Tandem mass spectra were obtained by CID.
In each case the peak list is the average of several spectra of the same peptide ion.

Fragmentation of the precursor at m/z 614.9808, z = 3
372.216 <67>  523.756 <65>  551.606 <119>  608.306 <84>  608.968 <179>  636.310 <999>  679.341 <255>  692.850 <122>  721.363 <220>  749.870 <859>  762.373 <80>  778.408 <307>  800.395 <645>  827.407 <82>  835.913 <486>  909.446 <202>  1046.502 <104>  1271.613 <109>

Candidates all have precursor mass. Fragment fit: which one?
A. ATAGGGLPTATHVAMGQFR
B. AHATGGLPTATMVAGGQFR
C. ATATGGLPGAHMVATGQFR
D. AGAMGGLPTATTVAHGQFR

Answer: C

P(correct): 99%
Fragment matches: 636.310 (y12^2+) | 749.870 (y15^2+) | 800.395 (y16^2+) | 835.913 (y17^2+) | 778.408 (y7) | 679.341 (y6) | 721.363 (y14^2+) | 909.446 (y8) | 608.968 (parent-18^3+) | 692.850 (y13^2+) | 1271.613 (y12) | 1046.502 (y9) | 608.306 (y5) | 827.407 (y17-17^2+) | 523.756 (y9^2+)